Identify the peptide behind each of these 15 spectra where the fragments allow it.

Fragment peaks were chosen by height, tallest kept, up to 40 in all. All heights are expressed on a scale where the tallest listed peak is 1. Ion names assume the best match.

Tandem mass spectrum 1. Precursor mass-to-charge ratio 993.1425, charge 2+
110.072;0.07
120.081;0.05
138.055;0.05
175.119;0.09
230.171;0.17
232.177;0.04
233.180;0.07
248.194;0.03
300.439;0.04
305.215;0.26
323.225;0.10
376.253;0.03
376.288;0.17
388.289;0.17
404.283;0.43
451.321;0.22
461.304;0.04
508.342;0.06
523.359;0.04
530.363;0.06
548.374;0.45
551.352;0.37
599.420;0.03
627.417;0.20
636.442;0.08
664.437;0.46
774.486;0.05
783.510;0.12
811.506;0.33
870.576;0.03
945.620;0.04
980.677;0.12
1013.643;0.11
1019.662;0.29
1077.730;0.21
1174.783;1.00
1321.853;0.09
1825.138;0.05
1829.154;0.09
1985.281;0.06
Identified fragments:
* 451.321 = y1 +K[TMTpro]
* 548.374 = y2 +P
* 980.677 = y3 +K[TMTpro]
* 1077.730 = y4 +P
* 1174.783 = y5 +P
* 1321.853 = y6 +F
* 404.283 = b1 +[TMTpro]-V
* 551.352 = b2 +F
* 664.437 = b3 +L
* 811.506 = b4 +F
* 530.363 = y2-H2O
* 376.288 = a1
* 523.359 = a2
* 636.442 = a3
* 783.510 = a4
* 1985.281 = parent
* 627.417 = internal PPK[TMTpro]
* 774.486 = internal FPPK[TMTpro]
* 120.081 = F immonium
* 305.215 = intact tag
Leading candidate: [TMTpro]-VFLFPPK[TMTpro]PK[TMTpro]
ID confidence: moderate
Not ruled out: [TMTpro]-VFIFPPK[TMTpro]PK[TMTpro] (very weak)
The sequence fits with Ile and with Leu.
Observed mass: 1984.270 Da

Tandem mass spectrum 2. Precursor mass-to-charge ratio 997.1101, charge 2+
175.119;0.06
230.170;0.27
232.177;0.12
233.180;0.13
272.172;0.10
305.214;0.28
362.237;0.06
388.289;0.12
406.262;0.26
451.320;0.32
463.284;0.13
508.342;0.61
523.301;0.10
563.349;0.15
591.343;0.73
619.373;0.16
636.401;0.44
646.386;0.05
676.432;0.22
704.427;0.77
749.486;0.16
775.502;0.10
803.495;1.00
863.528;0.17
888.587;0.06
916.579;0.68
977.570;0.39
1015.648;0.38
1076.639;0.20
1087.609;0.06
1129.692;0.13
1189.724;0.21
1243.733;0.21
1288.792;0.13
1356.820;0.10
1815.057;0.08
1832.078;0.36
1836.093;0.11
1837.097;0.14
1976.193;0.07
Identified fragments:
* 451.320 = y1 +K[TMTpro]
* 508.342 = y2 +G
* 636.401 = y3 +Q
* 749.486 = y4 +I
* 863.528 = y5 +N
* 977.570 = y6 +N
* 1076.639 = y7 +V
* 1189.724 = y8 +L
* 1288.792 = y9 +V
* 406.262 = b1 +[TMTpro]-T
* 463.284 = b2 +G
* 591.343 = b3 +Q
* 704.427 = b4 +I
* 803.495 = b5 +V
* 916.579 = b6 +L
* 1015.648 = b7 +V
* 1129.692 = b8 +N
* 1243.733 = b9 +N
* 1356.820 = b10 +I
* 619.373 = y3-NH3
* 563.349 = a3
* 676.432 = a4
* 775.502 = a5
* 888.587 = a6
* 305.214 = intact tag
Leading candidate: [TMTpro]-TGQIVLVNNIQGK[TMTpro] isolated at M+1
ID confidence: very strong
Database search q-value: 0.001 | Protein: Dehydrogenase/reductase SDR family member 7C (DHRS7C, A6NNS2) | Species: Homo sapiens | Observed mass: 1992.206 Da (M+1 peak)

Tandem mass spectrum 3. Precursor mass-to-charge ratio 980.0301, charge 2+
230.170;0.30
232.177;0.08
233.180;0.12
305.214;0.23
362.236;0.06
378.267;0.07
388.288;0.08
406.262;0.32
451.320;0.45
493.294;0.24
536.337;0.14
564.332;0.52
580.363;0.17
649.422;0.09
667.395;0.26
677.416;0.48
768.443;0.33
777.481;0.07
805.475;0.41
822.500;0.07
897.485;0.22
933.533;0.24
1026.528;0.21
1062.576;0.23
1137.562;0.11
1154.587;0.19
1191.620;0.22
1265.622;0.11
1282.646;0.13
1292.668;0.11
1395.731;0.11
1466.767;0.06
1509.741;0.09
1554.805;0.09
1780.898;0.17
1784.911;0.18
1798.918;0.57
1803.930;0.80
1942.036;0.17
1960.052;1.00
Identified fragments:
* 451.320 = y1 +K[TMTpro]
* 580.363 = y2 +E
* 667.395 = y3 +S
* 768.443 = y4 +T
* 897.485 = y5 +E
* 1026.528 = y6 +E
* 1154.587 = y7 +Q
* 1282.646 = y8 +Q
* 1395.731 = y9 +L
* 1466.767 = y10 +A
* 406.262 = b1 +[TMTpro]-T
* 493.294 = b2 +S
* 564.332 = b3 +A
* 677.416 = b4 +L
* 805.475 = b5 +Q
* 933.533 = b6 +Q
* 1062.576 = b7 +E
* 1191.620 = b8 +E
* 1292.668 = b9 +T
* 1137.562 = y7-NH3
* 1265.622 = y8-NH3
* 378.267 = a1
* 536.337 = a3
* 649.422 = a4
* 777.481 = a5
* 305.214 = intact tag
Leading candidate: [TMTpro]-TSALQQEETSEK[TMTpro]
ID confidence: very strong
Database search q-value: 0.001 | Protein: Myomesin-1 (MYOM1, P52179) | Species: Homo sapiens | Observed mass: 1958.046 Da

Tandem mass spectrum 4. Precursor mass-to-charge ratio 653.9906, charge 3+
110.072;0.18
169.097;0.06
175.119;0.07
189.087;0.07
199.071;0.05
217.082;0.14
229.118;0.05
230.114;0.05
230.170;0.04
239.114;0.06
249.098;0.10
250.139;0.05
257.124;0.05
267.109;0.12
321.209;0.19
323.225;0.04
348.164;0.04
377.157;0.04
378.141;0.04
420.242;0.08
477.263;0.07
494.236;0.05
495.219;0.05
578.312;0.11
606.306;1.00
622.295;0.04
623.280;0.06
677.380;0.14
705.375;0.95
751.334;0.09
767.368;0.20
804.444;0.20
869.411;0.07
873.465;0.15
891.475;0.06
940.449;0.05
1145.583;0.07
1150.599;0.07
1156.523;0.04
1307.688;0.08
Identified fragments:
* 869.411 = y7
* 940.449 = y8 +A
* 1156.523 = y10 +SE
* 420.242 = b1 +[TMTpro]-D
* 477.263 = b2 +G
* 606.306 = b3 +E
* 705.375 = b4 +V
* 804.444 = b5 +V
* 891.475 = b6 +S
* 229.118 = y2-H2O
* 494.236 = y4-H2O
* 495.219 = y4-NH3
* 622.295 = y5-H2O
* 623.280 = y5-NH3
* 751.334 = y6-NH3
* 873.465 = b6-H2O
* 578.312 = a3
* 677.380 = a4
* 189.087 = internal SE-CO
* 199.071 = internal SE-H2O
* 217.082 = internal SE
* 230.114 = internal TQ
* 239.114 = internal HE-CO
* 249.098 = internal HE-H2O
* 257.124 = internal QQ
* 267.109 = internal HE
* 110.072 = H immonium
Leading candidate: [TMTpro]-DGEVVSEATQQQHEV
ID confidence: very strong
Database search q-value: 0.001 | Protein: Desmin (DES, P17661) | Species: Homo sapiens | Observed mass: 1958.950 Da

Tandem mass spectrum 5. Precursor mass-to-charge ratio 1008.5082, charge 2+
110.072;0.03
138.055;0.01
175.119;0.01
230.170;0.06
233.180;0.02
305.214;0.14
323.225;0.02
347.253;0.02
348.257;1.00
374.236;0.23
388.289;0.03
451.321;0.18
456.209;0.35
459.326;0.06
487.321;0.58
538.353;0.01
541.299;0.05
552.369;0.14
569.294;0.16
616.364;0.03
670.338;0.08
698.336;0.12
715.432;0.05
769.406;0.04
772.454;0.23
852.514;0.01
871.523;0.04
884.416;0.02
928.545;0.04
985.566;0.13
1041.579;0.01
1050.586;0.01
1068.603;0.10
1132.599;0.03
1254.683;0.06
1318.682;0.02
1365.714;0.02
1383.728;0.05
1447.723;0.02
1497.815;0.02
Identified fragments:
* 451.321 = y1 +K[+304.2071]
* 552.369 = y2 +T
* 715.432 = y3 +Y
* 772.454 = y4 +G
* 871.523 = y5 +V
* 928.545 = y6 +G
* 985.566 = y7 +G
* 1132.599 = y8 +M[+15.9949]
* 1318.682 = y9 +W
* 1447.723 = y10 +E
* 456.209 = b1 +[+304.2071]-C[+47.9847]
* 569.294 = b2 +I
* 698.336 = b3 +E
* 884.416 = b4 +W
* 1068.603 = y8-CH4SO
* 1254.683 = y9-CH4SO
* 1383.728 = y10-CH4SO
* 541.299 = a2
* 670.338 = a3
* 305.214 = intact tag
Leading candidate: [+304.2071]-C[+47.9847]IEWM[+15.9949]GGVGYTK[+304.2071]
ID confidence: weak
Observed mass: 2015.002 Da

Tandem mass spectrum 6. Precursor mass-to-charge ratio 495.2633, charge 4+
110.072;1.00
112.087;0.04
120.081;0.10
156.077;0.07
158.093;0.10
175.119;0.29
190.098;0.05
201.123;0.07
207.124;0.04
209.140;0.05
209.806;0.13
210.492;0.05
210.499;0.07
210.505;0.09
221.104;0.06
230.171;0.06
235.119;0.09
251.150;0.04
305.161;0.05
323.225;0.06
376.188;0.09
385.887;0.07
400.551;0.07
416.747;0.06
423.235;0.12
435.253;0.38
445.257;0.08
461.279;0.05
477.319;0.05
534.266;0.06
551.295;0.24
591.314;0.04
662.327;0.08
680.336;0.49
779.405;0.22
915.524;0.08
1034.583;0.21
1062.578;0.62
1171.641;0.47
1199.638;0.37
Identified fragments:
* 175.119 = y1 +R
* 423.235 = y3 +TF
* 551.295 = y4 +Q
* 680.336 = y5 +Q[Deamidated]
* 779.405 = y6 +V
* 416.747 = b4 2+
* 1062.578 = b6 +TE
* 1199.638 = b7 +H
* 400.551 = b7 3+
* 158.093 = y1-NH3
* 305.161 = y2-NH3
* 534.266 = y4-NH3
* 662.327 = y5-H2O
* 915.524 = b5-H2O
* 591.314 = b7-H2O 2+
* 1034.583 = a6
* 1171.641 = a7
* 207.124 = internal HP-CO
* 235.119 = internal HP
* 110.072 = H immonium
* 112.087 = R-NH3 immonium
* 120.081 = F immonium
Leading candidate: [TMTpro]-RHPHTEHVQ[Deamidated]QTFR
ID confidence: strong
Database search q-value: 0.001 | Protein: Heat shock protein beta-7 (HSPB7, Q9UBY9) | Species: Homo sapiens | Observed mass: 1977.024 Da

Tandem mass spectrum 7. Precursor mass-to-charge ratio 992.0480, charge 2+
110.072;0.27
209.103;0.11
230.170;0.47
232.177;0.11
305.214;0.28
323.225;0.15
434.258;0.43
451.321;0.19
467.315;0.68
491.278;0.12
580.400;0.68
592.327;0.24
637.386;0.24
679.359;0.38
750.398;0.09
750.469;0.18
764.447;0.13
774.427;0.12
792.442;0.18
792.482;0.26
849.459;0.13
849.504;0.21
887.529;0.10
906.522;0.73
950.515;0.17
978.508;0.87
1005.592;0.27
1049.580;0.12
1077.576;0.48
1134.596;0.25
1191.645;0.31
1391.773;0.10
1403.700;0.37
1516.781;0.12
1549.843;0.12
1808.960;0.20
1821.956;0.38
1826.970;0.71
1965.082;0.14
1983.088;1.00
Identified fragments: nothing assigned
Leading candidate: unidentified
Observed mass: 1982.081 Da

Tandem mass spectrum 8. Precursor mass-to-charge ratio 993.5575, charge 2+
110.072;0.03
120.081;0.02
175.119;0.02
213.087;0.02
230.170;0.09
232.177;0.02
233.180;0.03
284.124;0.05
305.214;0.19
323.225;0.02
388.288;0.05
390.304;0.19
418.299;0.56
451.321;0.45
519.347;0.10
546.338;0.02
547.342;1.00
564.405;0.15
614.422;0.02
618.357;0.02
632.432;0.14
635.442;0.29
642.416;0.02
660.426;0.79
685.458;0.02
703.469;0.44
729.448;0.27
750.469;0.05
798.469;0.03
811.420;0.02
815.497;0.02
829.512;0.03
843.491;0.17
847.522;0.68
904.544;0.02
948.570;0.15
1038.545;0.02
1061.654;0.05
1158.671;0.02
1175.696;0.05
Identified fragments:
* 451.321 = y1 +K[+304.2071]
* 564.405 = y2 +L
* 635.442 = y3 +A
* 750.469 = y4 +D
* 847.522 = y5 +P
* 948.570 = y6 +T
* 1061.654 = y7 +L
* 1175.696 = y8 +N
* 418.299 = b1 +[+304.2071]-L
* 547.342 = b2 +E
* 660.426 = b3 +I
* 811.420 = b4 +C[+47.9847]
* 1038.545 = b6 +NL
* 829.512 = y5-H2O
* 1158.671 = y8-NH3
* 642.416 = b3-H2O
* 390.304 = a1
* 519.347 = a2
* 632.432 = a3
* 213.087 = internal PD
* 284.124 = internal PDA
* 305.214 = intact tag
Leading candidate: [+304.2071]-LEIC[+47.9847]NLTPDALK[+304.2071]
ID confidence: weak
Observed mass: 1985.100 Da

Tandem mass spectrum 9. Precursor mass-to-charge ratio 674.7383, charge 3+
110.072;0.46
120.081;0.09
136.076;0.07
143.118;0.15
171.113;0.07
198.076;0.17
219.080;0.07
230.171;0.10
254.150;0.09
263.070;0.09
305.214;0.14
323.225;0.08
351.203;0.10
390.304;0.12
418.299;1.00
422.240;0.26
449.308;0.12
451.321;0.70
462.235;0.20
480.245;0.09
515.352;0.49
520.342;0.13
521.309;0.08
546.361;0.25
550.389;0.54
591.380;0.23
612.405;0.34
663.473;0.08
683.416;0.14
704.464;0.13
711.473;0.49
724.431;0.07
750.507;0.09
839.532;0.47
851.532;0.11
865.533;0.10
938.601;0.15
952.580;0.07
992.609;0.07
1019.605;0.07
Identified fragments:
* 451.321 = y1 +K[TMTpro]
* 550.389 = y2 +V
* 663.473 = y3 +L
* 750.507 = y4 +S
* 865.533 = y5 +D
* 418.299 = b1 +[TMTpro]-L
* 515.352 = b2 +P
* 612.405 = b3 +P
* 711.473 = b4 +V
* 839.532 = b5 +Q
* 938.601 = b6 +V
* 1019.605 = y7-CH4SO
* 992.609 = b7-NH3
* 390.304 = a1
* 143.118 = internal VA-CO
* 171.113 = internal VA
* 219.080 = internal AM[Oxidation]
* 263.070 = internal M[Oxidation]D
* 422.240 = internal PPVQ
* 521.309 = internal PPVQV
* 305.214 = intact tag
Leading candidate: [TMTpro]-LPPVQVAM[Oxidation]DSLVK[TMTpro] isolated at M+1
ID confidence: very strong
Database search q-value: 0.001 | Protein: Hydroxyacid-oxoacid transhydrogenase, mitochondrial (ADHFE1, Q8IWW8) | Species: Homo sapiens | Observed mass: 2021.193 Da (M+1 peak)

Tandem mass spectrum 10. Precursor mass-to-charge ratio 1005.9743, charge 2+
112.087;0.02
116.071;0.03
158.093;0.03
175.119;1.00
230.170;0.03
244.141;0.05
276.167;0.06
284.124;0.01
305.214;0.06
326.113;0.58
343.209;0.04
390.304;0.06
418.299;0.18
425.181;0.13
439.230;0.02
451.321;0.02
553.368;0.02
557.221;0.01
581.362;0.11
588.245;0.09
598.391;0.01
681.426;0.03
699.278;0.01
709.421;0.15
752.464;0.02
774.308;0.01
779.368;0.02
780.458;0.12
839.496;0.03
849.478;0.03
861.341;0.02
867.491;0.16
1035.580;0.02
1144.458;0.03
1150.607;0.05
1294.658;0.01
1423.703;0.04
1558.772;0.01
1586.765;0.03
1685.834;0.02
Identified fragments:
* 175.119 = y1 +R
* 326.113 = y2 +C[+47.9847]
* 425.181 = y3 +V
* 588.245 = y4 +Y
* 774.308 = y6 +GE
* 861.341 = y7 +S
* 1144.458 = y10 +PAD
* 418.299 = b1 +[+304.2071]-L
* 581.362 = b2 +Y
* 709.421 = b3 +Q
* 780.458 = b4 +A
* 867.491 = b5 +S
* 1035.580 = b7 +PA
* 1150.607 = b8 +D
* 1294.658 = b10 +SG
* 1423.703 = b11 +E
* 1586.765 = b12 +Y
* 1685.834 = b13 +V
* 158.093 = y1-NH3
* 699.278 = y5-H2O
* 849.478 = b5-H2O
* 390.304 = a1
* 553.368 = a2
* 681.426 = a3
* 752.464 = a4
* 839.496 = a5
* 1558.772 = a12
* 284.124 = internal PAD
* 557.221 = internal PADSGE
* 112.087 = R-NH3 immonium
* 305.214 = intact tag
Leading candidate: [+304.2071]-LYQASPADSGEYVC[+47.9847]R
ID confidence: weak
Observed mass: 2009.934 Da

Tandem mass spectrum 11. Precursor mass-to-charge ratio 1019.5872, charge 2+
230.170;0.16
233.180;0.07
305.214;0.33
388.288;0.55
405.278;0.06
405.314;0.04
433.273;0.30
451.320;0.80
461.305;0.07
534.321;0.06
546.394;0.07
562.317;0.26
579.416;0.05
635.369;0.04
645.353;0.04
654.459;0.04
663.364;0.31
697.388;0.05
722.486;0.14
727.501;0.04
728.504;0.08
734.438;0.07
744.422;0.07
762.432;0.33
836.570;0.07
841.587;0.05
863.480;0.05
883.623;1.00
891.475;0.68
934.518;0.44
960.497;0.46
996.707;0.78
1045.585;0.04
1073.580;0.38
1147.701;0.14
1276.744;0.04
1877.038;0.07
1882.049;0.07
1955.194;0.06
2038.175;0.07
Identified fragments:
* 451.320 = y1 +K[+304.2071]
* 996.707 = y3 +K[+304.2071]L
* 1276.744 = y5 +C[+47.9847]E
* 762.432 = b4
* 546.394 = y2-H2O
* 744.422 = b4-H2O
* 734.438 = a4
* 2038.175 = parent
* 305.214 = intact tag
Leading candidate: [+304.2071]-LSQEC[+47.9847]EK[+304.2071]LK[+304.2071]
ID confidence: very weak
Observed mass: 2037.160 Da

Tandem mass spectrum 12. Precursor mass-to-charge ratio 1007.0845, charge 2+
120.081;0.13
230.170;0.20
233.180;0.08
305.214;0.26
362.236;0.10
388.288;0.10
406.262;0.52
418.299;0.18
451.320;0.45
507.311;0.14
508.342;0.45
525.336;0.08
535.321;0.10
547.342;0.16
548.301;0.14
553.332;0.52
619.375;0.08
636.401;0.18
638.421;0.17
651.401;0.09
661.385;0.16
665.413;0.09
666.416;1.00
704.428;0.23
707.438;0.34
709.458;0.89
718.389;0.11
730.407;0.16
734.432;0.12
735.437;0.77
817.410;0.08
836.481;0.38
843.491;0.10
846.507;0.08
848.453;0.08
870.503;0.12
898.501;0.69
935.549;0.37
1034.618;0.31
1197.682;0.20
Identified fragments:
* 451.320 = y1 +K[TMTpro]
* 651.401 = y3 +AE
* 418.299 = b1 +[TMTpro]-L
* 547.342 = b2 +E
* 846.507 = b4 +WL
* 305.214 = intact tag
Leading candidate: [TMTpro]-LEWLSLLSDAEK[TMTpro] isolated at M+1
ID confidence: weak
Observed mass: 2012.154 Da (M+1 peak)

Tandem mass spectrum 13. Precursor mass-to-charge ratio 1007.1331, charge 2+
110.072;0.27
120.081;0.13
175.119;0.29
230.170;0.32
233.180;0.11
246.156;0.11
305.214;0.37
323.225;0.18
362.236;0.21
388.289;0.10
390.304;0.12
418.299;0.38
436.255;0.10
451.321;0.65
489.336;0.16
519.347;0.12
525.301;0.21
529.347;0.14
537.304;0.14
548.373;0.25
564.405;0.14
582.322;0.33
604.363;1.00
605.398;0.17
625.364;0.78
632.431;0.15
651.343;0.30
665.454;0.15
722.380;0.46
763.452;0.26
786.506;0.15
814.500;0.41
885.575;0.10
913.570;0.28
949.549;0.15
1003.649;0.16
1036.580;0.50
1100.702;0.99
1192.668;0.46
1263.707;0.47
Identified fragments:
* 451.321 = y1 +K[TMTpro]
* 564.405 = y2 +I
* 665.454 = y3 +T
* 1003.649 = y6 +PQL
* 1100.702 = y7 +P
* 418.299 = b1 +[TMTpro]-L
* 489.336 = b2 +A
* 604.363 = b3 +D
* 814.500 = b5 +PL
* 913.570 = b6 +V
* 390.304 = a1
* 786.506 = a5
* 885.575 = a6
* 436.255 = internal PPQL
* 537.304 = internal PPQLT
* 305.214 = intact tag
Leading candidate: [TMTpro]-LADPLVPPQLTIK[TMTpro]
ID confidence: very strong
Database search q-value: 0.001 | Protein: NADH-ubiquinone oxidoreductase 75 kDa subunit, mitochondrial (NDUFS1, P28331) | Species: Homo sapiens | Observed mass: 2012.252 Da

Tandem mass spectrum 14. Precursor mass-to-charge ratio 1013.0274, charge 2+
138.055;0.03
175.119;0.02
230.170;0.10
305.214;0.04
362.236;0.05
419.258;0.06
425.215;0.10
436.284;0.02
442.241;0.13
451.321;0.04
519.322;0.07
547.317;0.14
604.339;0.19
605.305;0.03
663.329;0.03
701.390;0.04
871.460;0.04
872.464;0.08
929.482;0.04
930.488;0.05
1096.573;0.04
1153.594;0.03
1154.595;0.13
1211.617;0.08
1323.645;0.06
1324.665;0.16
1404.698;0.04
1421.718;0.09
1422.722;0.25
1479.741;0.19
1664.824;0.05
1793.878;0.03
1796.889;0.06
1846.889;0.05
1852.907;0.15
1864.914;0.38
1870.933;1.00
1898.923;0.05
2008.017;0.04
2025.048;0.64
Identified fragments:
* 175.119 = y1 +R
* 442.241 = y4 +P[Oxidation]GP
* 605.305 = y5 +Y
* 872.464 = y8 +PIG
* 929.482 = y9 +G
* 1154.595 = y11 +PQ
* 1211.617 = y12 +G
* 1324.665 = y13 +P[Oxidation]
* 1421.718 = y14 +P
* 362.236 = b1 +[TMTpro]-G
* 419.258 = b2 +G
* 547.317 = b3 +Q
* 604.339 = b4 +G
* 701.390 = b5 +P
* 871.460 = b7 +P[Oxidation]G
* 1096.573 = b9 +PQ
* 1153.594 = b10 +G
* 425.215 = y4-NH3
* 1404.698 = y14-NH3
* 519.322 = a3
* 2025.048 = parent
* 305.214 = intact tag
Leading candidate: [TMTpro]-GGQGPP[Oxidation]GPQGPIGYP[Oxidation]GPR
ID confidence: moderate
Observed mass: 2024.040 Da

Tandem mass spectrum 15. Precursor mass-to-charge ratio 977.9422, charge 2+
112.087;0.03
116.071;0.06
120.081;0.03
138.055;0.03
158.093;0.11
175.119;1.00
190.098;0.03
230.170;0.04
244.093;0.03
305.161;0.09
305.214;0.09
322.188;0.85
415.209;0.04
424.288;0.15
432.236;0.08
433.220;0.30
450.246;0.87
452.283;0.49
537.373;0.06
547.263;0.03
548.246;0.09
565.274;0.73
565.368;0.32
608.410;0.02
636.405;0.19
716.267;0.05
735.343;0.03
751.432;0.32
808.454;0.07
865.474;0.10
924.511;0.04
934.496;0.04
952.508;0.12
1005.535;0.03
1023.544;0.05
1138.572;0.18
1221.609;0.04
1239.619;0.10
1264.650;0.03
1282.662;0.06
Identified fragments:
* 175.119 = y1 +R
* 322.188 = y2 +F
* 450.246 = y3 +Q
* 565.274 = y4 +D
* 716.267 = y5 +C[+47.9847]
* 452.283 = b1 +[+304.2071]-F
* 565.368 = b2 +L
* 636.405 = b3 +A
* 751.432 = b4 +D
* 808.454 = b5 +G
* 865.474 = b6 +G
* 952.508 = b7 +S
* 1023.544 = b8 +A
* 1138.572 = b9 +D
* 1239.619 = b10 +T
* 158.093 = y1-NH3
* 305.161 = y2-NH3
* 432.236 = y3-H2O
* 433.220 = y3-NH3
* 547.263 = y4-H2O
* 548.246 = y4-NH3
* 934.496 = b7-H2O
* 1005.535 = b8-H2O
* 1221.609 = b10-H2O
* 424.288 = a1
* 537.373 = a2
* 608.410 = a3
* 924.511 = a7
* 244.093 = internal DQ
* 112.087 = R-NH3 immonium
* 120.081 = F immonium
* 305.214 = intact tag
Leading candidate: [+304.2071]-FLADGGSADTC[+47.9847]DQFR
ID confidence: weak
Observed mass: 1953.870 Da

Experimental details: Taxonomy: Homo sapiens. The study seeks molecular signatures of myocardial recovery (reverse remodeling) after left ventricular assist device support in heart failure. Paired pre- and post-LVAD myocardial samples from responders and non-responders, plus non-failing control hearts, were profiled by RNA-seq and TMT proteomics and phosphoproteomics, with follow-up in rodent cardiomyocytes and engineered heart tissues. Heart tissue reduced/alkylated (TCEP, chloroacetamide), SP3 Lys-C/trypsin digestion, TiO2 then Fe-NTA phosphopeptide enrichment, TMTpro labelling, high-pH reversed-phase fractionation into 12 fractions, nanoLC C18 on Q Exactive HF-X, DDA top15 HCD. The digest was prepared with trypsin. Data acquired on Q Exactive HF-X. Note that fragments of known charge are reported as if singly charged.